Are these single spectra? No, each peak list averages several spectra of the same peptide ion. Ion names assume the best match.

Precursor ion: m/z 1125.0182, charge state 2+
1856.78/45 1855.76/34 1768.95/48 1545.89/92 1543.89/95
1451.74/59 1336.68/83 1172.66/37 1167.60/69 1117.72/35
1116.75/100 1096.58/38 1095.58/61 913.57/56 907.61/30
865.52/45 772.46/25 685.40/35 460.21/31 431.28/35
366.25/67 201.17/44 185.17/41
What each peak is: 865.52 [y7] | 1095.58 [y9 +TE] | 1336.68 [y12 +AVA] | 1451.74 [y13 +D] | 1768.95 [y16 +GFL] | 1855.76 [y17 +S] | 685.40 [b7] | 913.57 [b9 +LD] | 366.25 [a4] | 1096.58 [y9 13C] | 1856.78 [y17 13C]
Proposed sequence: AANHSGFLDAVATEMEAPFDR - probable
Mods: none; Formula: C97H145N27O33S; Calculated monoisotopic mass: 2248.0219 Da; Share of listed intensity explained: 47%; Residues whose order the peaks leave open: A1-H4, G6-F7, A10-A12, T13-E14, M15-R21

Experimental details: The sample was sourced from Zea mays. Dissociation method: HCD. Fragments were measured at unit resolution, so match them within 0.5 m/z.